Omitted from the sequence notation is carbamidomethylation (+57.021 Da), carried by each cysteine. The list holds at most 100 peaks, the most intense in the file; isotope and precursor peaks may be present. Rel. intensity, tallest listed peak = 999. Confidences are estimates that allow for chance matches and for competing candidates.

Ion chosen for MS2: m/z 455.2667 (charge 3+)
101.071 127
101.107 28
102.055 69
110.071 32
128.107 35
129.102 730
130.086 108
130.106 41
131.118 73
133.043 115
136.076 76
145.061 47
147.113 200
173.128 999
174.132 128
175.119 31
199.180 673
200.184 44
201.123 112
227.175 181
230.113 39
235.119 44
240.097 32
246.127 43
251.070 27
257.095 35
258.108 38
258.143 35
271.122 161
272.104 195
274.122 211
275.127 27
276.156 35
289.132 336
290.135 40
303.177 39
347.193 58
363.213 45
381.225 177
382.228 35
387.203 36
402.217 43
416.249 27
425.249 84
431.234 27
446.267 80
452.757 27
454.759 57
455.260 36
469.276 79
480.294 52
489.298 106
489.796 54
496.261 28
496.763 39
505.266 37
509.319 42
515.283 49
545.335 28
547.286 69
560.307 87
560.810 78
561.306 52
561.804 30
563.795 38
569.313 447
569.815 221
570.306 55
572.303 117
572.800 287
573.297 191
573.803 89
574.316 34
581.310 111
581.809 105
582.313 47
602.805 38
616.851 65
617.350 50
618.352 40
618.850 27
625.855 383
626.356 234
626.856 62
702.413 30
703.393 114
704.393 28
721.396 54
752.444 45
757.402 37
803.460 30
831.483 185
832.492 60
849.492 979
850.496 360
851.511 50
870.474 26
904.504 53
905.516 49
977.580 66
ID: ILCKPGSVKPHK
Est. probability: 0.99
Modified residues: only the fixed ones; Elemental formula: C61H106N18O15S; Monoisotopic mass: 1362.7806 Da; Precursor error: -1.7 ppm; Explained intensity: 61%; Backbone bonds with an ion: 8 of 11
Explained peaks:
  101.107 immonium K
  110.071 immonium H
  129.102 y1-H2O
  130.086 y1-NH3
  130.106 y1-H2O 13C
  133.043 immonium C(cam)
  145.061 int GS
  147.113 y1
  199.180 a2
  200.184 a2 13C
  227.175 b2
  235.119 int PH
  246.127 int LC-CO
  274.122 int LC
  275.127 int LC 13C
  289.132 int CK
  290.135 int CK 13C
  363.213 y3-H2O
  381.225 y3
  382.228 y3 13C
  387.203 b3
  402.217 int LCK
  416.249 y8-H2O++
  425.249 y8++
  469.276 int PGSVK
  480.294 y9-H2O++
  489.298 y9++
  489.796 y9++ 13C
  509.319 y4
  560.307 y10-H2O++
  560.810 y10-H2O++ 13C
  569.313 y10++
  569.815 y10++ 13C
  616.851 y11-H2O++
  617.350 y11-H2O++ 13C
  625.855 y11++
  626.356 y11++ 13C
  626.856 y11++ 13C2
  752.444 y7
  831.483 y8-H2O
  832.492 y8-H2O 13C
  849.492 y8
  850.496 y8 13C
  977.580 y9

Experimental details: Digestion protease: trypsin. Acquired on Orbitrap Exploris 480 with HCD.